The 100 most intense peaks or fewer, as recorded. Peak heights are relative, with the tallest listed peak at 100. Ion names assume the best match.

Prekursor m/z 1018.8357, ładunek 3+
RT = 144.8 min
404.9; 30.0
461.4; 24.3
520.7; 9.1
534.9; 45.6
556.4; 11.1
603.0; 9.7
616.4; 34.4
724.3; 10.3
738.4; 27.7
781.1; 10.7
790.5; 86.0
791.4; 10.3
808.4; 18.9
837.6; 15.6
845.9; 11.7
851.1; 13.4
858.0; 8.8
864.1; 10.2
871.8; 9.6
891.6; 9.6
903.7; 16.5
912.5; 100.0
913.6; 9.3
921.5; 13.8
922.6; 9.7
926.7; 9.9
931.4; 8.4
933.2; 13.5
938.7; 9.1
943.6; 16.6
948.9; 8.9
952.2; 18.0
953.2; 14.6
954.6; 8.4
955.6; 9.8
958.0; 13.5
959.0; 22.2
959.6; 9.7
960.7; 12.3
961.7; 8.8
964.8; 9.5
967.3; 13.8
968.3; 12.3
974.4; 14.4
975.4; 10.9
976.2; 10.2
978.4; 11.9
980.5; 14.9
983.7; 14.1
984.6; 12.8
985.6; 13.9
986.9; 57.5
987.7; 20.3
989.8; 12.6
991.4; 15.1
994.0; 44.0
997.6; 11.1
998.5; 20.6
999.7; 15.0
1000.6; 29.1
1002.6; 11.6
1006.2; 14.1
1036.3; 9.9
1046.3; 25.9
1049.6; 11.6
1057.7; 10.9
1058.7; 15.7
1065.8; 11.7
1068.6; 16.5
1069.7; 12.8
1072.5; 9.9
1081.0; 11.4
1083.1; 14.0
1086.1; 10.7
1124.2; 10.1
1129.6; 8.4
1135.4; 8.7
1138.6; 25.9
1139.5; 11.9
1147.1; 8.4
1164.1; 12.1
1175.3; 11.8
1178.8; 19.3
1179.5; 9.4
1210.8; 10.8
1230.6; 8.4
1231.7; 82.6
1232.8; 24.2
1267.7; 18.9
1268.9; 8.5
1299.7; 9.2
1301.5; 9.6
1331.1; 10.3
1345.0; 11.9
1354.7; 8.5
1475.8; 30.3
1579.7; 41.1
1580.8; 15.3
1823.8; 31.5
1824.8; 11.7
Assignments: 1138.6: y9; 1267.7: y10 +E; 1354.7: y11 +S; 1579.7: y13 +PQ; 790.5: y13^2; 864.1: y14^2 +F; 1823.8: y15 +P; 912.5: y15^2; 994.0: y16^2 +Y; 1124.2: y18^2 +IF; 1299.7: y21^2 +VHD; 556.4: b3 +(+229.16)-INV; 808.4: b5 +HD; 404.9: b5^2; 921.5: b6 +I; 461.4: b6^2; 1068.6: b7 +F; 534.9: b7^2; 1231.7: b8 +Y; 616.4: b8^2; 1475.8: b10 +PF; 738.4: b10^2; 851.1: b12^2 +PQ; 959.0: b14^2 +SE; 1230.6: b19^2; 922.6: b6+i; 1069.7: b7+i; 1139.5: y9+i; 1232.8: b8+i; 1268.9: y10+i; 1580.8: y13+i; 1824.8: y15+i
Best hit: (+229.16)-INVHDIFYPFPQSEGEDELC(+57.02)FLR [99%]
Elemental formula: C137[13C]4H205N32[15N]O41S
Precursor error: +1.9 ppm
Intensity explained: 49%
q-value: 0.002
Residues whose order the peaks leave open: I1-N2, H4-D5, P11-Q12, G15-L19, C20-R23

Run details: The biological source of the sample is Homo sapiens. Sample details: fraction: 17. Protease for the digest: trypsin. The peptide ions were fragmented by CID; the mass spectrometer was Orbitrap Fusion Lumos. Fragment m/z values are accurate only to about 0.5.